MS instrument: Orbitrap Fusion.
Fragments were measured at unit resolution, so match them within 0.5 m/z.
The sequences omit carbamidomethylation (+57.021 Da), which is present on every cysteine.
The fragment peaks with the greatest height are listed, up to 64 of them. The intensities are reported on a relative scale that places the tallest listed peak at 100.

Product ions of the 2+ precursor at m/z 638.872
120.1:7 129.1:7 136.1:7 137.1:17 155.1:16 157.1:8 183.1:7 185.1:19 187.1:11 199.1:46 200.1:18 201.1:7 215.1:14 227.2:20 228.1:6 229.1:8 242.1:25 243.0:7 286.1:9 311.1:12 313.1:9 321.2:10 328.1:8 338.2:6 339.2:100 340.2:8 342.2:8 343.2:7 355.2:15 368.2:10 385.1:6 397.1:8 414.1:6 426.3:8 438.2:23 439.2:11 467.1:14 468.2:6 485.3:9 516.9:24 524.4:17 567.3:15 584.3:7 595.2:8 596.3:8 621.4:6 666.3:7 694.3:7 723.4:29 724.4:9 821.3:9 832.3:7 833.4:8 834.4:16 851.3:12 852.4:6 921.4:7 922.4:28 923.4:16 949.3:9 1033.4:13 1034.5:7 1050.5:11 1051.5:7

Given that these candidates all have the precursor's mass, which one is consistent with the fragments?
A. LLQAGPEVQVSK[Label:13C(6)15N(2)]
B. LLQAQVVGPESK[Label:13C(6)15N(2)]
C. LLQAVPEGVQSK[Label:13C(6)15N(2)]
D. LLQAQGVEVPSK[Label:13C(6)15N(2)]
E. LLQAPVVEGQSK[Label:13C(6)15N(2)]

D, peptide LLQAQGVEVPSK[Label:13C(6)15N(2)]. Counting the matched b and y ions gives 8 for A, 11 for B, 9 for C, 13 for D and 9 for E.

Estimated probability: 0.99
Assigned peaks:
y1-H2O: 137.1
y1: 155.1
a2: 199.1
b2: 227.2
y2: 242.1
y3-H2O: 321.2
b3-NH3: 338.2
y3: 339.2
b3: 355.2
b4: 426.3
y4: 438.2
y5: 567.3
y6: 666.3
y7: 723.4
y7 M+1: 724.4
b8-H2O: 821.3
y8-NH3: 834.4
y8: 851.3
y8 M+1: 852.4
b9-NH3: 921.4
y9: 922.4
y9 M+1: 923.4
y10: 1050.5
y10 M+1: 1051.5